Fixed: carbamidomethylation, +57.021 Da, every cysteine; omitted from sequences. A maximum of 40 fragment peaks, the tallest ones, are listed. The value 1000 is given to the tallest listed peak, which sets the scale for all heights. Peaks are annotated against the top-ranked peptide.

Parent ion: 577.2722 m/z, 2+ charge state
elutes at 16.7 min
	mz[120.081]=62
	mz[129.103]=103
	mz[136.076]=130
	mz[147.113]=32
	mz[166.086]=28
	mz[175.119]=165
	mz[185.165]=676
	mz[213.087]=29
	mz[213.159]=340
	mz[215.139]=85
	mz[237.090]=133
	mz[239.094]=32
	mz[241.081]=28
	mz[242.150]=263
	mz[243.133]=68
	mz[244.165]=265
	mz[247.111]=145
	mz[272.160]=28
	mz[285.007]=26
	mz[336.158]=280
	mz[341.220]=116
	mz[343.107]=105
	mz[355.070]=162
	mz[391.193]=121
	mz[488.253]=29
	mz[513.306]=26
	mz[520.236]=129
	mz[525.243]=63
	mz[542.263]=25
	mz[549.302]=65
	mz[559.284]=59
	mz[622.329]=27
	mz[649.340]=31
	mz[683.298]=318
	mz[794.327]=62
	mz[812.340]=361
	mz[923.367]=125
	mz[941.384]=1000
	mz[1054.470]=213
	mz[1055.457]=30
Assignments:
175.119 y1 +R
391.193 y3 +TD
520.236 y4 +E
683.298 y5 +Y
812.340 y6 +E
941.384 y7 +E
1054.470 y8 +L
213.159 b2 +VL
794.327 y6-H2O
923.367 y7-H2O
185.165 a2
215.139 int. LE-CO
243.133 int. LE
136.076 imm(Y)
Leading candidate: VLEEYETDR
Reliability: 99%
Chemical formula: C49H76N12O20
Monoisotopic mass: 1152.5299 Da
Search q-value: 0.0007
Order not fixed by the main ion series: T7-D8

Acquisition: For digestion, trypsin was used. Tandem mass spectra were obtained by HCD.